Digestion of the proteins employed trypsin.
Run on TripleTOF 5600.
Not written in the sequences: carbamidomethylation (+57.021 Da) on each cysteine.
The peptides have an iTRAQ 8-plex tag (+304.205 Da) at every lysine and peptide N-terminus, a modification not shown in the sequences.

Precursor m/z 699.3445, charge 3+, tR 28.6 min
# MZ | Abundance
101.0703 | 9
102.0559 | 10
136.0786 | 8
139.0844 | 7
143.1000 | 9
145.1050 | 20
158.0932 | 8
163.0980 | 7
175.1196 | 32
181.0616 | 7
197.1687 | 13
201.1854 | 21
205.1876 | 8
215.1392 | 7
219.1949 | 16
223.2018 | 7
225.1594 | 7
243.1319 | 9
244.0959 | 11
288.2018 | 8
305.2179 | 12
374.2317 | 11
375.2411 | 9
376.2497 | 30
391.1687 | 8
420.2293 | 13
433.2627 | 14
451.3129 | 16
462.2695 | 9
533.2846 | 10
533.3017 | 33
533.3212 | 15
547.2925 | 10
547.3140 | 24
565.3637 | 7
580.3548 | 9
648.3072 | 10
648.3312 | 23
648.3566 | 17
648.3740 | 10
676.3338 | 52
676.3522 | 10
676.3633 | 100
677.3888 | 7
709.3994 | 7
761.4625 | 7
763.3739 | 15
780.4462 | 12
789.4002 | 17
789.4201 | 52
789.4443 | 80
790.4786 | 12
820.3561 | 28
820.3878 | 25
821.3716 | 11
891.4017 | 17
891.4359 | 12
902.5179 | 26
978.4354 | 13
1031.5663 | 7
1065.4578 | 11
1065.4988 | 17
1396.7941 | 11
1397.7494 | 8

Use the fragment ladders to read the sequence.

The precursor m/z of 699.3445 at charge 3+ translates to a neutral mass of 2095.012 Da.

For the y series, read from the C-terminus and start from water plus a proton (19.018):
y1 175.1196: +156.1018 = R
y2 288.2018: +113.0822 = L/I
y3 375.2411: +87.0393 = S
y4 462.2695: +87.0284 = S
y5 533.3017: +71.0322 = A
y6 648.3312: +115.0295 = D
y8 820.3878: +172.0566 = maybe D + G; order not shown
y 1065.4988: +245.1110 = unidentified residues
Interval from the last y ion to the full peptide (MH+): 1030.52 = unidentified residues

The b-ion series, read from the N-terminus, with a start of 1.007 (one proton):
b1 376.2497: +375.2424 = A with the terminal +304.21
b2 433.2627: +57.0130 = G
b3 547.3140: +114.0513 = N
b4 676.3522: +129.0382 = E
b5 789.4443: +113.0921 = L/I
b6 902.5179: +113.0736 = L/I
b7 1031.5663: +129.0484 = E

Together the steps give AGNELLE{245.1110}{172.0566}DASSLR, with each open stretch written as its mass. L = Leu or Ile.

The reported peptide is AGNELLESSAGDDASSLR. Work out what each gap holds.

The gap of 245.1110 is SSA, calculated 245.101.
The gap of 172.0566 is GD, calculated 172.048.
The peptide's calculated mass is 2095.034 Da.

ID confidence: 99%
Assignments:
m/z 102.0559: imm. E
m/z 158.0932: y1-NH3
m/z 175.1196: y1
m/z 288.2018: y2
m/z 375.2411: y3
m/z 376.2497: b1
m/z 433.2627: b2
m/z 462.2695: y4
m/z 533.3017: y5
m/z 547.3140: b3
m/z 648.3312: y6
m/z 676.3522: b4
m/z 789.4443: b5
m/z 820.3878: y8
m/z 891.4017: y9
m/z 902.5179: b6
m/z 978.4354: y10
m/z 1031.5663: b7
m/z 1065.4988: y11